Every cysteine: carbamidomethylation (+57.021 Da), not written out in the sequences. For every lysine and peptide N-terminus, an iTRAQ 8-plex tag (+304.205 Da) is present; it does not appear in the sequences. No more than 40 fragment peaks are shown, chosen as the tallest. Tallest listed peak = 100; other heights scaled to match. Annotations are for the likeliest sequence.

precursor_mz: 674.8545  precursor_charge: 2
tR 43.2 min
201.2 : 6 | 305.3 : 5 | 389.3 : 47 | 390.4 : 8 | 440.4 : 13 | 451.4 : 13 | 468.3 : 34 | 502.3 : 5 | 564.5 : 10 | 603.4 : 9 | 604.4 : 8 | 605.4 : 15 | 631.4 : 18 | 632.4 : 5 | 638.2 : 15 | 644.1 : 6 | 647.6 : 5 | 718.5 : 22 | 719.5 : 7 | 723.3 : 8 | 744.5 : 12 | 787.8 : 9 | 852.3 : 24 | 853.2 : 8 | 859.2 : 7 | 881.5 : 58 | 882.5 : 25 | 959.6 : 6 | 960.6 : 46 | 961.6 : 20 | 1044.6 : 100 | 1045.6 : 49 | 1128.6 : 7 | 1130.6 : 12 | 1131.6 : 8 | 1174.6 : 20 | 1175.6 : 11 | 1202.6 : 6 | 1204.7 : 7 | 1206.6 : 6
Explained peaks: 389.3 is y3+ +VDR; 605.4 is y5+ +TD; 718.5 is y6+ +L; 881.5 is y7+ +Y; 468.3 is b1+ +Y; 631.4 is b2+ +Y; 744.5 is b3+ +L; 960.6 is b5+ +TD; 1174.6 is b7+ +VD; 440.4 is a1+; 603.4 is a2+; 390.4 is y3+ isotope; 632.4 is b2+ isotope; 719.5 is y6+ isotope; 882.5 is y7+ isotope; 961.6 is b5+ isotope; 1175.6 is b7+ isotope
Proposed peptide: YYLTDVDR (good)
Modifications: only the fixed ones
Chemical formula: C54[13C]7H93N14[15N]O19
Precursor mass error: -2.4 ppm
Share of listed intensity explained: 53%
Backbone bonds with an ion: 5 of 7
Source protein: Guanine nucleotide-binding protein subunit alpha-11 (Gna11, Q9JID2)
Position in protein: 159-166

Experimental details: Sampled organism(s): Rattus rattus. Recorded for this sample: material: INS-1E insulinoma cells; strain: INS-1E. Digestion: trypsin. How were the spectra acquired? On LTQ Orbitrap Velos, using CID. Fragment m/z values are accurate only to about 0.5.